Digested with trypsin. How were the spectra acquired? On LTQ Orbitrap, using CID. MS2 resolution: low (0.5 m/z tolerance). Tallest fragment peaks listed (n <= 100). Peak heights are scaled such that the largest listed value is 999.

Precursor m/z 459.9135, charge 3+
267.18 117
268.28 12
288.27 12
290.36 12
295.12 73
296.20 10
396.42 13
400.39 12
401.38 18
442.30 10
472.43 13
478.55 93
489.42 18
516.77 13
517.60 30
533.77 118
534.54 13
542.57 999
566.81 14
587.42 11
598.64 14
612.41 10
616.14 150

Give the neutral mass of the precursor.
1376.719 Da, where the mass equals 3 times (m/z − 1.00728).

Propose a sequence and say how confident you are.
* FFQRPDDAIIR (high)

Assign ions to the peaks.
mz,ion
267.18,a2
295.12,b2
478.55,y8(2+)
533.77,y9-NH3(2+) or y9-H2O(2+)
542.57,y9(2+)
616.14,y10(2+)

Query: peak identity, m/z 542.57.
The peak at m/z 542.57 is y9(2+): the last 9 residues (QRPDDAIIR), charge 2+.

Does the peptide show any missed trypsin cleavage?
No, none.

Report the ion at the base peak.
mz=542.57; ion=y9(2+); description=the last 9 residues (QRPDDAIIR), charge 2+